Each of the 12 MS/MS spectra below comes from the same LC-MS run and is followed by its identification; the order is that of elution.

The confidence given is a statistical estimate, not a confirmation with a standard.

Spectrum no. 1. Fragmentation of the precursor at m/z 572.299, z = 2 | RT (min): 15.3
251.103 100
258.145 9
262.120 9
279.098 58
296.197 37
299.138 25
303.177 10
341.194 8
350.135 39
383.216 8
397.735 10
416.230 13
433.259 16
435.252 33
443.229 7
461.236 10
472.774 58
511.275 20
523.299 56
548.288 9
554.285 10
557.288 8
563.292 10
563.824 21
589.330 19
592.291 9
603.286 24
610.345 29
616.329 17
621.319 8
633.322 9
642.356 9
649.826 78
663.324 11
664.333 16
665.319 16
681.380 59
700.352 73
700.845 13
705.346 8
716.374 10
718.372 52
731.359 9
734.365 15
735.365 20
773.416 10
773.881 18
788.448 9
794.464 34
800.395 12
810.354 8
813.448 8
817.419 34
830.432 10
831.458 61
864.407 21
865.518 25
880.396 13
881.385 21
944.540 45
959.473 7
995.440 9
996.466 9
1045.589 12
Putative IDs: {"DYALAVQHAR": 0.99}
Modifications: none | Matched intensity: 28% | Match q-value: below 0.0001
Peak labels: 251.103 -> a2; 279.098 -> b2; 341.194 -> y6++; 350.135 -> b3; 383.216 -> y3; 397.735 -> y7++; 433.259 -> y8++; 511.275 -> y4; 563.292 -> prec-H2O++; 610.345 -> y5; 633.322 -> b6; 681.380 -> y6; 794.464 -> y7

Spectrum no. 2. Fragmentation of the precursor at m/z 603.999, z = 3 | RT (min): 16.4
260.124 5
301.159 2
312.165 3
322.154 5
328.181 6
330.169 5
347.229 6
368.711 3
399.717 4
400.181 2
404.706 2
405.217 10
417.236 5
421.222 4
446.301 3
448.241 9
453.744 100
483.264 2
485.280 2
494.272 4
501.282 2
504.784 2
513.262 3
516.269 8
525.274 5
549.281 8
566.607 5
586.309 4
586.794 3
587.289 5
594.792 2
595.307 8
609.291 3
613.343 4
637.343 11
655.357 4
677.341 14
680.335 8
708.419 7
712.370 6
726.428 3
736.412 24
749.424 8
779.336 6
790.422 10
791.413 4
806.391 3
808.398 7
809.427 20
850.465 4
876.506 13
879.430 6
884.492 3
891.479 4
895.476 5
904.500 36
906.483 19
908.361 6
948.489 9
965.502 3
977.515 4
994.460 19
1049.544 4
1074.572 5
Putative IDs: {"SGRPPAAVPAPPGPGSAPAR": 0.90}
Modifications: none | Matched intensity: 56% | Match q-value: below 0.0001
Peak labels: 301.159 -> b3; 328.181 -> y7++; 368.711 -> b8++; 405.217 -> y9++; 417.236 -> b9++; 453.744 -> y10++; 483.264 -> y5-H2O; 501.282 -> y5; 549.281 -> b6-NH3; 637.343 -> b7; 655.357 -> y7; 708.419 -> a8; 712.370 -> y8; 736.412 -> b8; 791.413 -> y9-H2O; 809.427 -> y9; 876.506 -> a10; 904.500 -> b10; 906.483 -> y10; 977.515 -> y11; 1074.572 -> y12
Probable second peptide in the scan: SATGTLQQVM[+15.9949]R (2+, m/z 604.30): 260.124 -> b3; 322.154 -> y2; 421.222 -> y3; 677.341 -> y5; 790.422 -> y6; 891.479 -> y7; 948.489 -> y8; 1049.544 -> y9

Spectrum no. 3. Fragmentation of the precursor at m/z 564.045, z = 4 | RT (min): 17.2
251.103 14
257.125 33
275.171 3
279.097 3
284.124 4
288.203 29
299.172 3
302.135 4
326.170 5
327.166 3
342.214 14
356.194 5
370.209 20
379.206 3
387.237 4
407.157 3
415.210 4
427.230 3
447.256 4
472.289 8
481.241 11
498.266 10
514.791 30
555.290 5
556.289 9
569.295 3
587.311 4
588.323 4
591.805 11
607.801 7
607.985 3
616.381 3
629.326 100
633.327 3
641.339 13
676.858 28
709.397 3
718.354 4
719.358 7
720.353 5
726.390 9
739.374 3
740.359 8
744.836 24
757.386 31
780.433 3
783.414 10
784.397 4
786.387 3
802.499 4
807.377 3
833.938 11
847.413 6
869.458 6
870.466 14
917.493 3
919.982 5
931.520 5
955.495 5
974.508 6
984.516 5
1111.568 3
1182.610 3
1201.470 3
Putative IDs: {"LTEATATNVAVAHGHAYVTAGAK": 0.99}
Modifications: none | Matched intensity: 26% | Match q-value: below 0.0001
Peak labels: 275.171 -> y3; 284.124 -> int. TEA-H2O; 302.135 -> int. TEA; 326.170 -> b3-H2O; 447.256 -> y5; 556.289 -> y11++; 569.295 -> b6-H2O; 587.311 -> b6; 591.805 -> y12++; 641.339 -> y13++; 676.858 -> y14++; 709.397 -> y7; 726.390 -> y15++; 780.433 -> y8; 783.414 -> y16++; 784.397 -> b8-H2O; 833.938 -> y17++; 869.458 -> y18++; 917.493 -> y9; 919.982 -> y19++; 955.495 -> y20++; 974.508 -> y10; 1111.568 -> y11; 1182.610 -> y12
Probable second peptide in the scan: AANLQPEDLR (2+, m/z 563.80): 257.125 -> b3; 288.203 -> y2; 370.209 -> b4; 498.266 -> b5; 629.326 -> y5; 757.386 -> y6; 870.466 -> y7; 984.516 -> y8

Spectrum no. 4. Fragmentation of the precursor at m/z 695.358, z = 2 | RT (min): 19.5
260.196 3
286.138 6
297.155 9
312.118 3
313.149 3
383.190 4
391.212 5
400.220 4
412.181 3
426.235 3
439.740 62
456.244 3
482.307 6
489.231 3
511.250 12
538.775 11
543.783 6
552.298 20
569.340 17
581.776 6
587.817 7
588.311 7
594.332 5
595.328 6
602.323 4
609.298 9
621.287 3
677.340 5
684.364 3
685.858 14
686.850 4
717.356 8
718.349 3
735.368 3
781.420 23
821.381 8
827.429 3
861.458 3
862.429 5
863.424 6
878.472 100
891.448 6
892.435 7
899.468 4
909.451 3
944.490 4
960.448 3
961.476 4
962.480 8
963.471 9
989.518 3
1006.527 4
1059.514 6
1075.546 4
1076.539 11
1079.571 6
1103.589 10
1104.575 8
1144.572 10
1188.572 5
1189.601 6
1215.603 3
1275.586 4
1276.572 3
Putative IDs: {"ALEVRPDFSEAR": 0.90}
Modifications: none | Matched intensity: 22% | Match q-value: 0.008
Peak labels: 391.212 -> b7++; 456.244 -> b8-NH3++; 538.775 -> y9++; 569.340 -> b5; 609.298 -> y5; 686.850 -> prec-NH3++; 781.420 -> b7; 821.381 -> y7; 960.448 -> y8-NH3; 1059.514 -> y9-NH3; 1076.539 -> y9; 1144.572 -> b10; 1188.572 -> y10-NH3; 1215.603 -> b11

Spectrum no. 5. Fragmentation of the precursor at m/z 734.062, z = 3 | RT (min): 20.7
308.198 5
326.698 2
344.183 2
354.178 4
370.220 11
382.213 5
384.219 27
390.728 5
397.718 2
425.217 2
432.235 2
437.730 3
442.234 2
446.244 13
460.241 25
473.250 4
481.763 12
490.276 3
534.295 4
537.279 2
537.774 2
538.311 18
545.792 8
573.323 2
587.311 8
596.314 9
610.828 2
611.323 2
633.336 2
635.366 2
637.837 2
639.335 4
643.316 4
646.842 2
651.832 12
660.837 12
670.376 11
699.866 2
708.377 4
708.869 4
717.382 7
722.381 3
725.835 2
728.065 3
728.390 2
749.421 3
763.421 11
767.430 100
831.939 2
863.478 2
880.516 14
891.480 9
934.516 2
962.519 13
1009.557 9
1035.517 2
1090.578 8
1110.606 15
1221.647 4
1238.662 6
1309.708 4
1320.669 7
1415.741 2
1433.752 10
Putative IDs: {"VNRPAPQQAQTELPPLPESK": 0.99}
Modifications: none | Matched intensity: 92% | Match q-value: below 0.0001
Peak labels: 308.198 -> int. LPP; 344.183 -> int. TEL; 354.178 -> int. PQQ; 370.220 -> b3; 382.213 -> b7++; 384.219 -> y7++; 425.217 -> int. APQQ; 437.730 -> b8-NH3++; 442.234 -> y4-H2O; 446.244 -> b8++; 460.241 -> y4; 473.250 -> b9-NH3++; 481.763 -> b9++; 534.295 -> int. PPLPE; 537.279 -> b10-NH3++; 538.311 -> b5; 545.792 -> b10++; 573.323 -> y5; 587.311 -> b11-H2O++; 596.314 -> b11++; 610.828 -> y11-H2O++; 611.323 -> y11-NH3++; 635.366 -> b6; 646.842 -> y12-NH3++; 651.832 -> b12-H2O++; 660.837 -> b12++; 670.376 -> y6; 708.377 -> b13-H2O++; 708.869 -> b13-NH3++; 717.382 -> b13++; 728.065 -> prec-H2O+++; 728.390 -> prec-NH3+++; 749.421 -> y7-H2O; 763.421 -> b7; 767.430 -> y7; 831.939 -> y15++; 880.516 -> y8; 891.480 -> b8; 934.516 -> a9; 962.519 -> b9; 1009.557 -> y9; 1090.578 -> b10; 1110.606 -> y10; 1221.647 -> y11-NH3; 1238.662 -> y11; 1309.708 -> y12; 1320.669 -> b12; 1415.741 -> b13-H2O; 1433.752 -> b13

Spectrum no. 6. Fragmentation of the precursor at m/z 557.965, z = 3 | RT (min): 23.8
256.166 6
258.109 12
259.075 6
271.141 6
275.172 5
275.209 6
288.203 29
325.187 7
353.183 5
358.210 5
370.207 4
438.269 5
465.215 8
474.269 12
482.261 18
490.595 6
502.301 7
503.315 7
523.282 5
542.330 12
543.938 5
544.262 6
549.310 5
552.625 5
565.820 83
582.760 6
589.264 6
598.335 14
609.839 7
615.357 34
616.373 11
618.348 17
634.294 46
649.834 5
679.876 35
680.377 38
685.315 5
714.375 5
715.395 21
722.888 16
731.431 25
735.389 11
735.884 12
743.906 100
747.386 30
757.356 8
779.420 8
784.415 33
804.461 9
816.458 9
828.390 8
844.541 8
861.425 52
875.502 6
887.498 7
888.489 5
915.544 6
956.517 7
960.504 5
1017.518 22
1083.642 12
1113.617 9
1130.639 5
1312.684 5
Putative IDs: {"NAGAEVPYTILRPDR": 0.90}
Modifications: none | Matched intensity: 39% | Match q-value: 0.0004
Peak labels: 258.109 -> int. GAE; 565.820 -> y9++; 615.357 -> y10++; 679.876 -> y11++; 680.377 -> y11++ isotope; 715.395 -> y12++; 735.389 -> y13-NH3++; 735.884 -> y13-NH3++ isotope; 743.906 -> y13++; 779.420 -> y14++; 1113.617 -> y9-NH3; 1130.639 -> y9
Probable second peptide in the scan: VGVNLC[+57.0215]ADLR (2+, m/z 558.80): 256.166 -> b3; 288.203 -> y2; 370.207 -> b4; 474.269 -> y4; 747.386 -> y6; 861.425 -> y7; 1017.518 -> y9

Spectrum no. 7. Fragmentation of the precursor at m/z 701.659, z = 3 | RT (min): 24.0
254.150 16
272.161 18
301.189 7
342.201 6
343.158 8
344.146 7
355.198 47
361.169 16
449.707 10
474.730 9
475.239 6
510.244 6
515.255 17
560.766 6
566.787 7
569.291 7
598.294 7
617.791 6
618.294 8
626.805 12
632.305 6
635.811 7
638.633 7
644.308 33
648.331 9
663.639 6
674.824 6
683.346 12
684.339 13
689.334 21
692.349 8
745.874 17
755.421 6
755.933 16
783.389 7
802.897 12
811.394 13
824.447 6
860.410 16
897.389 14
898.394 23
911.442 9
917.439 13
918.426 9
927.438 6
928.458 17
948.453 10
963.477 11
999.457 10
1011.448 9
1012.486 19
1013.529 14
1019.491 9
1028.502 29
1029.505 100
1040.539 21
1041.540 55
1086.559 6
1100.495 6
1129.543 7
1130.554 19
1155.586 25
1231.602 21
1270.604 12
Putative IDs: {"DGPNDNLNMLAHYGSQAASK": 0.99}
Modifications: none | Matched intensity: 20% | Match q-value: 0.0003
Peak labels: 474.730 -> y9++; 510.244 -> y10++; 566.787 -> y11++; 632.305 -> y12++; 644.308 -> y18+++; 648.331 -> y7; 689.334 -> y13++; 745.874 -> y14++; 802.897 -> y15++; 811.394 -> y8; 860.410 -> y16++; 917.439 -> y17++; 948.453 -> y9; 1019.491 -> y10
Probable second peptide in the scan: GLTTPDRDAINDL (2+, m/z 700.85): 272.161 -> b3; 361.169 -> y3; 1028.502 -> y9; 1040.539 -> b10; 1129.543 -> y10

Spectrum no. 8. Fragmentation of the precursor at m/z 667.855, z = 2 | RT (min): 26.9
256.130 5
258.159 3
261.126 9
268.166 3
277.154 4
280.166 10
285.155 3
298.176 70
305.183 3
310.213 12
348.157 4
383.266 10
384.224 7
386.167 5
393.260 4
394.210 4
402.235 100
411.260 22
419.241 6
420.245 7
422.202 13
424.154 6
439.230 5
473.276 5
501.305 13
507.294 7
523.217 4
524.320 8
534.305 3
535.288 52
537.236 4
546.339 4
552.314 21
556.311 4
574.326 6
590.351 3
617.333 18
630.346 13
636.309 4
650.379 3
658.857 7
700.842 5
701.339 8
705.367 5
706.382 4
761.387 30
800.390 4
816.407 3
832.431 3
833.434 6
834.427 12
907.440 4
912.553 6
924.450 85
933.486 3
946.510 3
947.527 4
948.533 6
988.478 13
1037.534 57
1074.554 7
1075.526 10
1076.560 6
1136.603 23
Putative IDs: {"TPVIYMEVPGTK": 0.99}
Modifications: none | Matched intensity: 65% | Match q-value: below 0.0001
Peak labels: 256.130 -> int. PGT; 277.154 -> int. IY; 280.166 -> b3-H2O; 298.176 -> b3; 305.183 -> y3; 310.213 -> int. PVI; 383.266 -> a4; 384.224 -> y4-H2O; 402.235 -> y4; 411.260 -> b4; 424.154 -> int. YME; 473.276 -> int. PVIY; 501.305 -> y5; 537.236 -> int. IYME; 556.311 -> b5-H2O; 574.326 -> b5; 617.333 -> y11++; 630.346 -> y6; 658.857 -> prec-H2O++; 705.367 -> b6; 761.387 -> y7; 924.450 -> y8; 1037.534 -> y9; 1136.603 -> y10

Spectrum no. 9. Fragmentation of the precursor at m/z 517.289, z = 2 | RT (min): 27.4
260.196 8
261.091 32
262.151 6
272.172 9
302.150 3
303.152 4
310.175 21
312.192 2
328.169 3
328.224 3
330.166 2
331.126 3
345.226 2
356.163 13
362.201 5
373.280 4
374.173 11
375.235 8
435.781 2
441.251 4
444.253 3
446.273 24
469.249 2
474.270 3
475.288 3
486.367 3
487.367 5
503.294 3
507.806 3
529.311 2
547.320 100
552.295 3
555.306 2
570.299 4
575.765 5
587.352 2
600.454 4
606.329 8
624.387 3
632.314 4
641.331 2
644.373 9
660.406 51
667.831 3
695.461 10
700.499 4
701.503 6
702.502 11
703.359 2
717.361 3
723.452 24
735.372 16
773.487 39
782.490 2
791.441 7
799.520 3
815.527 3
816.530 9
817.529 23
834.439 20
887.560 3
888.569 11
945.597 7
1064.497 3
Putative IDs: {"EMLITALSR": 0.99}
Modifications: none | Matched intensity: 50% | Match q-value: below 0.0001
Peak labels: 261.091 -> b2; 262.151 -> y2; 328.224 -> int. LIT; 356.163 -> b3-H2O; 374.173 -> b3; 375.235 -> y3; 444.253 -> y8-NH3++; 446.273 -> y4; 469.249 -> b4-H2O; 529.311 -> y5-H2O; 547.320 -> y5; 570.299 -> b5-H2O; 641.331 -> b6-H2O; 660.406 -> y6; 773.487 -> y7
Probable second peptide in the scan: SGADTLLIIK (2+, m/z 515.81): 260.196 -> y2; 331.126 -> b4; 373.280 -> y3; 486.367 -> y4; 700.499 -> y6; 815.527 -> y7

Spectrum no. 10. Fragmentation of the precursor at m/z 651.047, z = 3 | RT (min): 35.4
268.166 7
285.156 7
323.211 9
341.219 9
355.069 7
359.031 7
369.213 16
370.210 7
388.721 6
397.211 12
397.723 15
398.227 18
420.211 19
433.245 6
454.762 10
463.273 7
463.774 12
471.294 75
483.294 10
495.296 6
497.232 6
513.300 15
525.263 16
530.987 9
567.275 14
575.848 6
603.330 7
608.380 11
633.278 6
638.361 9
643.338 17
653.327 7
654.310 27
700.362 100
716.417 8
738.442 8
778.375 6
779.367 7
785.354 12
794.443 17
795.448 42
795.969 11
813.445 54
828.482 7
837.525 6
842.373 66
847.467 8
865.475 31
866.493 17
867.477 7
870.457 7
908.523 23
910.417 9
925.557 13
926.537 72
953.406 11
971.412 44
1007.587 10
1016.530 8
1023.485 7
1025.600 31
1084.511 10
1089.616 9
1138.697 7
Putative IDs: {"VLGGGVVSGSIVLLGGDPGIGK": 0.90}
Modifications: none | Matched intensity: 47% | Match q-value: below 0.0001
Peak labels: 268.166 -> int. PGI; 285.156 -> int. LGGG; 398.227 -> y9-H2O++; 454.762 -> y10-H2O++; 463.774 -> y10++; 471.294 -> y5; 483.294 -> b6; 513.300 -> y11++; 643.338 -> y7; 700.362 -> y8; 795.448 -> b10-H2O; 813.445 -> b10; 908.523 -> b11-H2O; 926.537 -> b11; 1007.587 -> b12-H2O; 1025.600 -> b12; 1138.697 -> b13
Probable second peptide in the scan: QIVPGLEGALEGMSFGESK (3+, m/z 650.33): 341.219 -> b3; 420.211 -> y4; 495.296 -> b5; 567.275 -> y5; 608.380 -> b6; 654.310 -> y6; 785.354 -> y7; 794.443 -> b8; 842.373 -> y8; 865.475 -> b9; 971.412 -> y9

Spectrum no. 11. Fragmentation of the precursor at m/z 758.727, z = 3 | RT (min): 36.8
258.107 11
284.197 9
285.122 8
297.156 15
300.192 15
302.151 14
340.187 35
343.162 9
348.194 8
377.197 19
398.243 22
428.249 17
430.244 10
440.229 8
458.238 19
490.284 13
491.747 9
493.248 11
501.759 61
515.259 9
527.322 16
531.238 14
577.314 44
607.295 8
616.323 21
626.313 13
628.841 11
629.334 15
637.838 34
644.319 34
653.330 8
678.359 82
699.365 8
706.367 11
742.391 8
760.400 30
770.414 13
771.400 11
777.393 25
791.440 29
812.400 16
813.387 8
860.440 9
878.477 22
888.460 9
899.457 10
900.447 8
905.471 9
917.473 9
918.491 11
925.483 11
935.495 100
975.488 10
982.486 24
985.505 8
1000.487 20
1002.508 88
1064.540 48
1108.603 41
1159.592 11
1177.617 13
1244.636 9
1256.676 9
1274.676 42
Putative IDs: {"YALPAGWTVAELPQAVEETTK": 0.90}
Modifications: none | Matched intensity: 20% | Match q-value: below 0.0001
Peak labels: 348.194 -> b3; 493.248 -> y9-NH3++; 501.759 -> y9++; 607.295 -> y5; 699.365 -> y13-NH3++; 706.367 -> y6; 777.393 -> y7; 860.440 -> b8; 905.471 -> y8; 1002.508 -> y9; 1159.592 -> b11; 1244.636 -> y11
Probable second peptide in the scan: SIVQVDGAETPLEGSLTSLMAR (3+, m/z 758.73): 300.192 -> b3; 377.197 -> y3; 428.249 -> b4; 490.284 -> y4; 527.322 -> b5; 577.314 -> y5; 678.359 -> y6; 878.477 -> y8; 899.457 -> b9; 1064.540 -> y10; 1274.676 -> y12

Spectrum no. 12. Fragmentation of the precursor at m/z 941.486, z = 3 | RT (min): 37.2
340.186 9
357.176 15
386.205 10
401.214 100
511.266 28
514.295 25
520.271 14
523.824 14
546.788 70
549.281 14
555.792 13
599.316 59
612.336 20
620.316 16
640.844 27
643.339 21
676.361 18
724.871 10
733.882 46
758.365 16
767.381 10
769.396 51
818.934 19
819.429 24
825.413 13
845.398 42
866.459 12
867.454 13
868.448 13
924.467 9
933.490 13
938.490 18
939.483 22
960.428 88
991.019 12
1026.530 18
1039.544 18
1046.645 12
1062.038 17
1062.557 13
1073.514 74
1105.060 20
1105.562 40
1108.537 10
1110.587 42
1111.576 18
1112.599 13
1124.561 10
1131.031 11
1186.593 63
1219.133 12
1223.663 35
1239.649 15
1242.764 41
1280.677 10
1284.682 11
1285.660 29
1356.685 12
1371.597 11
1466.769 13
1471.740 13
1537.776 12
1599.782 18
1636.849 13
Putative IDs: {"REELAPELTALGADAVLLDSDELPER": 0.99}
Modifications: none | Matched intensity: 73% | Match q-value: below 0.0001
Peak labels: 340.186 -> int. PEL; 357.176 -> int. LGAD; 401.214 -> y3; 511.266 -> b9-H2O++; 514.295 -> y4; 520.271 -> b9++; 546.788 -> b10-H2O++; 555.792 -> b10++; 599.316 -> b5; 612.336 -> b11++; 640.844 -> b12++; 643.339 -> y5; 676.361 -> b13++; 724.871 -> b14-H2O++; 733.882 -> b14++; 758.365 -> y6; 769.396 -> b15++; 818.934 -> b16++; 819.429 -> b16++ isotope; 825.413 -> b7; 845.398 -> y7; 866.459 -> b17-H2O++; 938.490 -> b8; 960.428 -> y8; 991.019 -> y19-NH3++; 1039.544 -> b9; 1073.514 -> y9; 1110.587 -> b10; 1186.593 -> y10; 1223.663 -> b11; 1280.677 -> b12; 1285.660 -> y11; 1356.685 -> y12; 1466.769 -> b14; 1471.740 -> y13; 1537.776 -> b15; 1599.782 -> y15; 1636.849 -> b16

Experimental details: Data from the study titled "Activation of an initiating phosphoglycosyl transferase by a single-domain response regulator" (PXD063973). Sample origin: Myxococcus xanthus DK 1622. The protease here was trypsin. Measured on Orbitrap Exploris 480 (HCD).